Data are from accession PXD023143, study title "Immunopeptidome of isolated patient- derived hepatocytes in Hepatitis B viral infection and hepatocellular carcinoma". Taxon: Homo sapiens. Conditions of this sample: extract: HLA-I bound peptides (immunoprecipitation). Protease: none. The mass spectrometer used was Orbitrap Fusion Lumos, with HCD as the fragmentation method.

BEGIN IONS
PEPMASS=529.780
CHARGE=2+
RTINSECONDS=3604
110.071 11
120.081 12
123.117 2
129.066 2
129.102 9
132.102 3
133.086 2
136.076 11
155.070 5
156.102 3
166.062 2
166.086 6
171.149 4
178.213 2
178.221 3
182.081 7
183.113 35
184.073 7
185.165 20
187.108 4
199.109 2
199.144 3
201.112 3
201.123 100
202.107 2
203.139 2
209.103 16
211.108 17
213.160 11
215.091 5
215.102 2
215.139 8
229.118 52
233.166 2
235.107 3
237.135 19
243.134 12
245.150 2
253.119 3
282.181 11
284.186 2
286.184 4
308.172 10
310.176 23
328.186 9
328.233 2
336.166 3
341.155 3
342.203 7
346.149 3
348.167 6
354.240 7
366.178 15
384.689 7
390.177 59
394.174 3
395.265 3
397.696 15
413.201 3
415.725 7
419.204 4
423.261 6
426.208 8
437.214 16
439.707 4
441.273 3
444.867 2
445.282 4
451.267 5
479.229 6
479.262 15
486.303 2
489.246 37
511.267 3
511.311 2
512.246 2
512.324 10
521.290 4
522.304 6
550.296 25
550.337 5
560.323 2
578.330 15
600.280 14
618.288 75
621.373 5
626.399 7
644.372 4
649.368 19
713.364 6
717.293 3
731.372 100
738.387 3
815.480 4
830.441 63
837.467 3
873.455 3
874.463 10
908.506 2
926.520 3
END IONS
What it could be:
1. EVVLEVHAY (prob. 99%)
Mods: none
Formula: C49H75N11O15
Calculated monoisotopic mass: 1057.5444 Da
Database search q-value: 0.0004
Source protein: Ferric-chelate reductase 1 (FRRS1, Q6ZNA5)
Taxon: Homo sapiens
Observed mass: 1057.545 Da
Order taken from the database: E1-V2
Peak identities:
| m/z | ion |
|---|---|
| 110.07 | imm(H) |
| 136.08 | imm(Y) |
| 171.15 | internal VV-CO |
| 182.08 | y1 |
| 185.17 | internal VL-CO |
| 199.14 | internal VV |
| 201.12 | a2 |
| 209.10 | internal HA |
| 211.11 | b2-H2O |
| 213.16 | internal VL |
| 215.14 | internal LE-CO |
| 229.12 | b2 |
| 235.11 | y2-H2O |
| 237.14 | internal VH |
| 243.13 | internal LE |
| 253.12 | y2 |
| 308.17 | internal VHA |
| 310.18 | b3-H2O |
| 328.19 | b3 |
| 342.20 | internal VLE |
| 348.17 | internal EVH-H2O |
| 366.18 | internal EVH |
| 390.18 | y3 |
| 415.73 | y7^2 |
| 423.26 | b4-H2O |
| 437.21 | internal EVHA |
| 441.27 | b4 |
| 479.26 | internal LEVH |
| 489.25 | y4 |
| 600.28 | y5-H2O |
| 618.29 | y5 |
| 713.36 | y6-H2O |
| 731.37 | y6 |
| 830.44 | y7 |